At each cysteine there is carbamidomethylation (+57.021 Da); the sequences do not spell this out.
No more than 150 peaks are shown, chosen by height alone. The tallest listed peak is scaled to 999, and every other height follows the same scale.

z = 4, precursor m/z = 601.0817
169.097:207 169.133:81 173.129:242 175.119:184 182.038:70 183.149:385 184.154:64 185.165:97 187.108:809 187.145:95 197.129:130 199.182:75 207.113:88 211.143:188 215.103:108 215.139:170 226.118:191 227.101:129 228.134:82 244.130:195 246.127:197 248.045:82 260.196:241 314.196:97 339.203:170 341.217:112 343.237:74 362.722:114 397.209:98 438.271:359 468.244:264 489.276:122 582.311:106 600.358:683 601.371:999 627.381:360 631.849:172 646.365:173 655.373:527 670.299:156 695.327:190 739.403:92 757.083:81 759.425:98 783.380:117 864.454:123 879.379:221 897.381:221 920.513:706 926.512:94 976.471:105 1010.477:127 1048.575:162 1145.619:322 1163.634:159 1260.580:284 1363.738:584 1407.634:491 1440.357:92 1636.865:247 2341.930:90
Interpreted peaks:
468.244 y4
920.513 y8
1163.634 y10 +DK
582.311 y10(2+)
631.849 y11(2+) +V
1363.738 y12 +T
1636.865 y14 +CI
215.103 b2 +DV
339.203 y6-17(2+)
1145.619 y10-18
187.108 a2
228.134 int GAV
341.217 int IGAV
438.271 int PIGAV
Peptide candidates:
* DVPIGAVICITVDKPELISSFK	90%
PTMs: only the fixed ones; Error: +0.1 ppm; Intensity explained: 32%; Backbone bonds with an ion: 7 of 21; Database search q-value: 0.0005; From protein: Acetyltransferase component of pyruvate dehydrogenase complex (dlat, Q804C3); Taxon: Danio rerio; Observed mass: 2400.298 Da

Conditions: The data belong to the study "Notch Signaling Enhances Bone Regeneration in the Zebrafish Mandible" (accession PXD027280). Sample source (organism): Danio rerio. The sample: material: regenerating mandible tissue. Protein digestion was performed with trypsin. Recorded on Q Exactive HF. Fragments with a clear isotope pattern were recalculated as singly charged ions.